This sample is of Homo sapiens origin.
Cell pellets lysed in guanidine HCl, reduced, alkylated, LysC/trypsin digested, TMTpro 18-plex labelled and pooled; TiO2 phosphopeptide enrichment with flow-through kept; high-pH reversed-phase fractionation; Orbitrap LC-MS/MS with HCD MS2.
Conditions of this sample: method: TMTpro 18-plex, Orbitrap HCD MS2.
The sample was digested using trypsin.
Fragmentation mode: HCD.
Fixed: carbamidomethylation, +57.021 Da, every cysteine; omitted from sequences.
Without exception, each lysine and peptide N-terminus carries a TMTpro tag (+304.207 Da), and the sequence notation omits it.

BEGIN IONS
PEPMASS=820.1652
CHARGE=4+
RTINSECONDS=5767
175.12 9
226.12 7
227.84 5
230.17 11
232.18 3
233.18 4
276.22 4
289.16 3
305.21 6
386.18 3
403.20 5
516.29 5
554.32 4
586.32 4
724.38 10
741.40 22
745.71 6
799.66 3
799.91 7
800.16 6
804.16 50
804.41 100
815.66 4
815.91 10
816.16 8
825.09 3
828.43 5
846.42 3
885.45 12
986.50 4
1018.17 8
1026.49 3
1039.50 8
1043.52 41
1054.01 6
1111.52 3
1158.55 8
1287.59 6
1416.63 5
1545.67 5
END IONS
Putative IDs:
  GM[+15.9949]KDDKEEEEDGTGSPQLNNR, 0.99
PTMs: oxidation on M2; Formula: C116[13C]21H224N32[15N]6O51S; Monoisotopic mass: 3276.6350 Da; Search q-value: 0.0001; Organism: Homo sapiens
Assigned peaks: [(175.12, "y1"), (289.16, "y2"), (403.20, "y3"), (516.29, "y4"), (741.40, "y6"), (828.43, "y7"), (885.45, "y8"), (986.50, "y9"), (1043.52, "y10"), (1158.55, "y11"), (1287.59, "y12"), (1416.63, "y13"), (1545.67, "y14"), (1054.01, "y16²⁺"), (1111.52, "y17²⁺"), (586.32, "b5²⁺"), (745.71, "b11³⁺"), (846.42, "b15³⁺"), (386.18, "y3-NH3"), (724.38, "y6-NH3"), (1026.49, "y10-NH3"), (804.16, "parent-CH4SO⁴⁺"), (815.66, "parent-H2O⁴⁺"), (815.91, "parent-NH3⁴⁺"), (226.12, "internal PQ"), (305.21, "tag ion"), (804.41, "parent-CH4SO⁴⁺ 13C"), (816.16, "parent-NH3⁴⁺ 13C")]